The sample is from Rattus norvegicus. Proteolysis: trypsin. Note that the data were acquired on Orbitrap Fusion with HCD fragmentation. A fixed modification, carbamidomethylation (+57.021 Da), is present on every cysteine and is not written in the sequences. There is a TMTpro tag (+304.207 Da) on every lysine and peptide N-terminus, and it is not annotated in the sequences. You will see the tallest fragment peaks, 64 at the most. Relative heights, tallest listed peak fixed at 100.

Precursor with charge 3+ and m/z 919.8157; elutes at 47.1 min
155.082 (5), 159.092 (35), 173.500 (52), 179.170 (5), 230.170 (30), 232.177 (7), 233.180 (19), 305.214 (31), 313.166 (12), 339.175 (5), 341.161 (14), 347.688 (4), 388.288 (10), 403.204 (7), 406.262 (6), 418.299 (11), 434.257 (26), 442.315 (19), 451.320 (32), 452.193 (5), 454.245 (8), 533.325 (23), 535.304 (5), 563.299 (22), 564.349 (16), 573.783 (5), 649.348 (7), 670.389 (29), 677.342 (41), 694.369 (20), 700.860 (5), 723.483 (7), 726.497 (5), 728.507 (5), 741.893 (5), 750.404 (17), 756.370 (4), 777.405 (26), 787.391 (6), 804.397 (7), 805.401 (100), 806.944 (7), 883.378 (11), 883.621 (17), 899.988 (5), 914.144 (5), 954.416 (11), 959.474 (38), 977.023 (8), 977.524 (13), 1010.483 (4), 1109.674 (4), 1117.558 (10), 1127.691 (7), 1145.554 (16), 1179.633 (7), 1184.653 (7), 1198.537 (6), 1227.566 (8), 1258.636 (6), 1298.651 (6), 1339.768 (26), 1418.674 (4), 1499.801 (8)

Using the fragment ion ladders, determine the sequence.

The precursor is at m/z 919.8157, its charge is 3+, and its neutral mass is 2756.425 Da.

y-ion ladder, read starting at the C-terminus, from H2O plus a proton (19.018):
y1 451.320: +432.302 = K(+304.21)
y2 883.621: +432.301 = K(+304.21)
y4 1127.691: +244.070 = a gap that could be D + E, or M(+15.99) + P
y6 1339.768: +212.077 = a gap that could be D + P
y7 1499.801: +160.033 = C(+57.02)
Gap between the last y ion and the whole peptide (MH+): 1257.63 = an open gap

The b ladder begins at 1.007 (a proton) and is read from the N-terminus:
b1 434.257: +433.250 = E with the terminal +304.21
b2 563.299: +129.042 = E
b3 677.342: +114.043 = N
b4 805.401: +128.059 = Q
b6 959.474: +154.073 = a gap that could be G + P
b7 1145.554: +186.080 = W
b8 1258.636: +113.082 = L/I
b9 1418.674: +160.038 = C(+57.02)

What the steps support is EENQ[154.073 Da]WLC[212.077 Da][244.070 Da]KK; they leave the rest open. L stands for leucine or isoleucine, which have the same mass.

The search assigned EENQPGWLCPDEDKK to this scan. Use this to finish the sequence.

154.073 Da is PG, whose residues add up to 154.074.
212.077 Da is PD, whose residues add up to 212.080.
244.070 Da is ED, whose residues add up to 244.070.
Whole peptide: calculated 2756.426 Da, measured 2756.425.

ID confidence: 99%
Labelled peaks: 451.320 y1, 883.621 y2, 442.315 y2++, 1127.691 y4, 564.349 y4++, 1339.768 y6, 670.389 y6++, 1499.801 y7, 750.404 y7++, 806.944 y8++, 899.988 y9++, 977.023 y11++, 694.369 y12+++, 434.257 b1, 563.299 b2, 677.342 b3, 805.401 b4, 959.474 b6, 1145.554 b7, 1258.636 b8, 1418.674 b9, 1109.674 y4-H2O, 741.893 y7-NH3++, 787.391 b4-H2O, 406.262 a1, 535.304 a2, 649.348 a3, 777.405 a4, 1117.558 a7, 914.144 parent-NH3+++, 155.082 int PG, 341.161 int PGW, 454.245 int PGWL, 159.092 imm W, 305.214 intact tag, 977.524 y11++ iso1